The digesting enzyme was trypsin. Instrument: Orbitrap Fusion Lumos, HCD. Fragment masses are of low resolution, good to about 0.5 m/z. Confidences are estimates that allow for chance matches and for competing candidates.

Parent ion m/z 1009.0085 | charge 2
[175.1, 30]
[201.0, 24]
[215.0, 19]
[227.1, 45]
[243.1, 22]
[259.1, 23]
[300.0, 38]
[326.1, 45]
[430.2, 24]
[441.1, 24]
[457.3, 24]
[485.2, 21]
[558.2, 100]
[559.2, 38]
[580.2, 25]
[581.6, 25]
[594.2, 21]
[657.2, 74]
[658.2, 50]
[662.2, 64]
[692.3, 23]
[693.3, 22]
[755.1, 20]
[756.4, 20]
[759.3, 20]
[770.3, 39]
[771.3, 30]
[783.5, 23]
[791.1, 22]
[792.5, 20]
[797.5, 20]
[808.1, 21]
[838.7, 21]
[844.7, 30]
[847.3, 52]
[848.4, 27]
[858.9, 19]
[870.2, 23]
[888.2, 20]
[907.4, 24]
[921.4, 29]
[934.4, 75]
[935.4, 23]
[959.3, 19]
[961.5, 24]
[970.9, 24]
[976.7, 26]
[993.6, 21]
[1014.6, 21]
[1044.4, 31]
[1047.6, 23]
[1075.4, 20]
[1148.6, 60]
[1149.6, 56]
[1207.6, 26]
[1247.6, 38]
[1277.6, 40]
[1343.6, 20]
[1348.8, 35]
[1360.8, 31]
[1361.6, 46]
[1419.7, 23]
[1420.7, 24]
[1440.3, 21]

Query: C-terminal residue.
R (arginine).

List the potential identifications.
* [Acetyl]-GAEEEVLVTLSGGAPWGFR: confident

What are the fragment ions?
b5 at 558.2; y9 at 934.4; b6 at 657.2; y5 at 662.2; y11 at 1148.6; y8 at 847.3; b7 at 770.3; b3 at 300.0; b5 M+1 at 559.2; y12 at 1247.6; y13 at 1360.8; y1 at 175.1; y8 M+1 at 848.4; y10 at 1047.6; y9 M+1 at 935.4

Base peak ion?
Assignment for m/z 558.2: b5, i.e. the first 5 residues (GAEEE), charge 1+.

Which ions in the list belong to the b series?
b3, b5, b6 and b7.

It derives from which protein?
Synaptopodin 2-like protein (SYNPO2L, Q9H987), residues 2 to 20.

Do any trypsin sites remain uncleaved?
Zero missed sites.